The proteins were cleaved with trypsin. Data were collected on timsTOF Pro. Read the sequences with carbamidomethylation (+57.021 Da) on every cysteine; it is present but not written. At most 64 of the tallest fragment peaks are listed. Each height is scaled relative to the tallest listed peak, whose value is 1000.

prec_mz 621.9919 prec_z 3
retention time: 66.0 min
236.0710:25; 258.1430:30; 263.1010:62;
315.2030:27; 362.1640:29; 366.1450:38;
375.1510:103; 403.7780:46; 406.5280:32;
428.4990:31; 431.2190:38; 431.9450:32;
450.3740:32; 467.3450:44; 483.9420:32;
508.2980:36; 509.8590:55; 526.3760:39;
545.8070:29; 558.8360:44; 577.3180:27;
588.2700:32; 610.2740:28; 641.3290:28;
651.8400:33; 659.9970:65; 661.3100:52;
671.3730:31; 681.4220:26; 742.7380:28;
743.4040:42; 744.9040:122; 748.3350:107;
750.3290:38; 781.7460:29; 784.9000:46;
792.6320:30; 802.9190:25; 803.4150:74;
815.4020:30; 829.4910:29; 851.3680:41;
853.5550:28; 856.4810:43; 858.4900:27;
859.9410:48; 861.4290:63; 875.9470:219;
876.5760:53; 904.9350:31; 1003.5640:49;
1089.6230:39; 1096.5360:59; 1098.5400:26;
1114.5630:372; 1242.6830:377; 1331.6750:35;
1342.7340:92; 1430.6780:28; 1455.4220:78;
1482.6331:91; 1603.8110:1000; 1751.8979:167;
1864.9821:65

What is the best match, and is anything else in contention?
#1 IFDFVKPGVISGDDVQK (high)

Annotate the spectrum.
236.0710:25 ?; 258.1430:30 y2-NH3; 263.1010:62 internal FD;
315.2030:27 ?; 362.1640:29 ?; 366.1450:38 ?;
375.1510:103 ?; 403.7780:46 ?; 406.5280:32 ?;
428.4990:31 ?; 431.2190:38 y8++; 431.9450:32 ?;
450.3740:32 ?; 467.3450:44 ?; 483.9420:32 ?;
508.2980:36 ?; 509.8590:55 ?; 526.3760:39 ?;
545.8070:29 ?; 558.8360:44 b10++; 577.3180:27 ?;
588.2700:32 ?; 610.2740:28 ?; 641.3290:28 ?;
651.8400:33 ?; 659.9970:65 ?; 661.3100:52 y6;
671.3730:31 y13++; 681.4220:26 ?; 742.7380:28 ?;
743.4040:42 ?; 744.9040:122 y14++; 748.3350:107 y7;
750.3290:38 ?; 781.7460:29 ?; 784.9000:46 ?;
792.6320:30 ?; 802.9190:25 ?; 803.4150:74 ?;
815.4020:30 ?; 829.4910:29 ?; 851.3680:41 ?;
853.5550:28 ?; 856.4810:43 ?; 858.4900:27 ?;
859.9410:48 ?; 861.4290:63 y8; 875.9470:219 y16++;
876.5760:53 ?; 904.9350:31 ?; 1003.5640:49 b9;
1089.6230:39 ?; 1096.5360:59 ?; 1098.5400:26 ?;
1114.5630:372 y11; 1242.6830:377 y12; 1331.6750:35 ?;
1342.7340:92 ?; 1430.6780:28 ?; 1455.4220:78 ?;
1482.6331:91 ?; 1603.8110:1000 y15; 1751.8979:167 ?;
1864.9821:65 ?

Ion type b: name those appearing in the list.
b9 and b10.